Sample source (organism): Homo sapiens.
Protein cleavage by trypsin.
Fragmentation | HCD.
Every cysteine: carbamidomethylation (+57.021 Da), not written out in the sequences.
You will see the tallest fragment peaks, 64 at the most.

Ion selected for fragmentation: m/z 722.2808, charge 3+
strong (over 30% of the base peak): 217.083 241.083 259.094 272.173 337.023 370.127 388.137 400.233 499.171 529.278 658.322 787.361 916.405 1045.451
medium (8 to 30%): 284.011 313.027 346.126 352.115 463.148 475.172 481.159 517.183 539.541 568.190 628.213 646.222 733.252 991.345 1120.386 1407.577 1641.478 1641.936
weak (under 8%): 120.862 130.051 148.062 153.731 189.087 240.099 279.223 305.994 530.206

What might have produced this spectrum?
SEEEEEEEEEEEEEQPR (0.99)

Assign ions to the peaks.
189.09 a2 | 217.08 b2 | 241.08 int. EE-H2O | 259.09 int. EE | 272.17 y2 | 346.13 b3 | 370.13 int. EEE-H2O | 388.14 int. EEE | 400.23 y3 | 475.17 b4 | 517.18 int. EEEE | 529.28 y4 | 658.32 y5 | 733.25 b6 | 787.36 y6 | 916.41 y7 | 991.35 b8 | 1045.45 y8 | 1120.39 b9

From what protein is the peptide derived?
DDB1- and CUL4-associated factor 8 (DCAF8, Q5TAQ9), residues 99 to 115.

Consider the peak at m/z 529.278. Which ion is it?
The ion y4 gives the peak at m/z 529.278; it corresponds to the last 4 residues (EQPR), charge 1+.

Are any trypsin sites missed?
No, none.